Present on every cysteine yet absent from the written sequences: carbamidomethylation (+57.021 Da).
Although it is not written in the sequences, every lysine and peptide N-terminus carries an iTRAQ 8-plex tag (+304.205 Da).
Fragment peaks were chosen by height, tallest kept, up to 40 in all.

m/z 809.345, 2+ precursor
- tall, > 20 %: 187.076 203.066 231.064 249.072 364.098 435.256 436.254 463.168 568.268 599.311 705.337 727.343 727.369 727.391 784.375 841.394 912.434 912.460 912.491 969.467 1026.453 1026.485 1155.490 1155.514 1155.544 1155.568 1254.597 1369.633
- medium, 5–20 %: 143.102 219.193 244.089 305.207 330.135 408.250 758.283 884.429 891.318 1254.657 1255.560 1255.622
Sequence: MYQGGAGGEVDDD
Confidence in the match: firm, 99%
Modifications: only the fixed ones | Elemental formula: C59[13C]7H100N17[15N]O27S | Monoisotopic mass: 1616.6931 Da | Bonds covered: 9 of 12 | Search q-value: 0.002 | Species: Arachis hypogaea | Precursor neutral mass: 1616.675 Da | Peptide ends: one end was not made by the enzyme | Order not fixed by the main ion series: G4-A6
Peak assignments: {"y2-H2O": 231.06, "y2": 249.07, "y3": 364.10, "a1": 408.25, "b1": 436.25, "y4": 463.17, "b2": 599.31, "b3": 727.37, "y10": 891.32, "b6": 912.46, "b7": 969.47, "b8": 1026.49, "b9": 1155.54, "b10": 1254.60, "b11": 1369.63}

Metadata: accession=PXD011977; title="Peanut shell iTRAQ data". The sample is from Arachis hypogaea. The enzyme used for digestion was trypsin. Spectra from TripleTOF 5600.